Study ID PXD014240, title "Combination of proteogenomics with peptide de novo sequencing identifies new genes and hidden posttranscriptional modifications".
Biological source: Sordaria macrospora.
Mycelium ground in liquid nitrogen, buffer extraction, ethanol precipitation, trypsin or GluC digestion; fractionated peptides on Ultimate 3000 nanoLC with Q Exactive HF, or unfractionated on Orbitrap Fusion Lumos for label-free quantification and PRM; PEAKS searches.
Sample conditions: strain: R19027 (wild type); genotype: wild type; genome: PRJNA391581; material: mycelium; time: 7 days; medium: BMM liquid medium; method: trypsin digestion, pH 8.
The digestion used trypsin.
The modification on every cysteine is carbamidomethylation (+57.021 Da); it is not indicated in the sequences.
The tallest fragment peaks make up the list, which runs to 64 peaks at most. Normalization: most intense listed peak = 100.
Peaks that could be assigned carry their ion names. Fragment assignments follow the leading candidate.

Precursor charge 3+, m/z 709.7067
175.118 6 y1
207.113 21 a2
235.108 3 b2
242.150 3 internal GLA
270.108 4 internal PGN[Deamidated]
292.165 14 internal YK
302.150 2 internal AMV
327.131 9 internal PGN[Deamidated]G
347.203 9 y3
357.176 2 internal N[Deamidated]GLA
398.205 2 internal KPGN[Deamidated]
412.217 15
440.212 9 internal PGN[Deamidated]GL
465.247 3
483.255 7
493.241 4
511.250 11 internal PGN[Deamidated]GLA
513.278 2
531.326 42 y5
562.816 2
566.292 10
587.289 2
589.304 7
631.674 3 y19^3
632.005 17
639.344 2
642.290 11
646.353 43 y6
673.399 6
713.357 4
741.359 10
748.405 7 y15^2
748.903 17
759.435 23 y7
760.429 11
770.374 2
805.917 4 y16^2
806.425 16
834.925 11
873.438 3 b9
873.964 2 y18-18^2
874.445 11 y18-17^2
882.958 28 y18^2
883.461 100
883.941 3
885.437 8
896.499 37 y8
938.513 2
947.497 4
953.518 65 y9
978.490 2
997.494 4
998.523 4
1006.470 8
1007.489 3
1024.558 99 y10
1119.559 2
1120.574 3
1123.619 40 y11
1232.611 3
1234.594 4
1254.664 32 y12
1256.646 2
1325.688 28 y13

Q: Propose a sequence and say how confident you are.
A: AYKPGN[Deamidated]GLAMVAGHIDALTAR [good]